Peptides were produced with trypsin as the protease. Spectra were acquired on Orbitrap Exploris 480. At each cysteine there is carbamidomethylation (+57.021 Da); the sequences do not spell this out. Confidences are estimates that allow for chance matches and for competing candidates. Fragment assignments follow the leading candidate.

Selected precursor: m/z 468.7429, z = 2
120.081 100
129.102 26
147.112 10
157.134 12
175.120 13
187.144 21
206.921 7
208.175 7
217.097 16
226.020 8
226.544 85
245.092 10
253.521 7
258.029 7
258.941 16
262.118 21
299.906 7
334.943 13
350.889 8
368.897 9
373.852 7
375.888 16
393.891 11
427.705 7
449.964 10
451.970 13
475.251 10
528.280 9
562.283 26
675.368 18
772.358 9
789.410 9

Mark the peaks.
y1 +K 147.112, y4 +AQE 475.251, y5 +S 562.283, y6 +I 675.368, y7 +N 789.410, b2 +FN 262.118, y1-H2O 129.102, b2-NH3 245.092, b7-H2O 772.358, immonium F 120.081

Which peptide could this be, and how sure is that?
FNISAQEK (very high)